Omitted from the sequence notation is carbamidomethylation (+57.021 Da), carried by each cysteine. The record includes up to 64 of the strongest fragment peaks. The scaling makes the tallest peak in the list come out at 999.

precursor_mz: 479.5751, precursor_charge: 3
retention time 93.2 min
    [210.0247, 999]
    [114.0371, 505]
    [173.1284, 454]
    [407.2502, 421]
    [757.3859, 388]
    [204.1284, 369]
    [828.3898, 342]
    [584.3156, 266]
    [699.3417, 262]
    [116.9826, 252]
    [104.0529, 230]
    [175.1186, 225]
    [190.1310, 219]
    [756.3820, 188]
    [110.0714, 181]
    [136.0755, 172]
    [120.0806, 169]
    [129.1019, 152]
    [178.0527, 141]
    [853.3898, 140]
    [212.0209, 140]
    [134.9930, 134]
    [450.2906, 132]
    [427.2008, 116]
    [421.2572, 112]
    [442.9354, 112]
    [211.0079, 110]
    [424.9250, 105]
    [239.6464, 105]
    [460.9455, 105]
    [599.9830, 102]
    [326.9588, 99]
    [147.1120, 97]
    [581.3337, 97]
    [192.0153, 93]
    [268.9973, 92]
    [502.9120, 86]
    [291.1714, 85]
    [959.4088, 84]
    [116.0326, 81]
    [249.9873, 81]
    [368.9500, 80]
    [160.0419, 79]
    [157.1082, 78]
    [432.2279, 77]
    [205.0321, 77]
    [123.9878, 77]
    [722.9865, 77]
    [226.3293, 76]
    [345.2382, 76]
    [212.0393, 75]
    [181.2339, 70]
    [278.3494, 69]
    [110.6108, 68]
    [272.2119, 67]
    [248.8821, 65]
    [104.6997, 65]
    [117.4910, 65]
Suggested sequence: RLHAMEDYFVR
Match probability: 0.99
Could also be: none in contention
Chemical formula: C64H97N19O17S
Explained intensity: 34%
Backbone bonds with an ion: 7 of 10
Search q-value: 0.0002
Stretches of unproven order: R1-H3, F9-V10
Marked peaks: immonium M = 104.05 | immonium H = 110.07 | immonium F = 120.08 | immonium Y = 136.08 | y1-H2O = 157.11 | y1 = 175.12 | b3^2 = 204.13 | b4^2 = 239.65 | b3 = 407.25 | y3 = 421.26 | b7^2 = 427.20 | y4 = 584.32 | y5 = 699.34 | y6 = 828.39 | b7 = 853.39

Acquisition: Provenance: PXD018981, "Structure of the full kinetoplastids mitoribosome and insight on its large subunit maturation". The study covers Leishmania tarentolae and Trypanosoma cruzi cruzi. Digest: trypsin. Spectra were acquired on Q Exactive.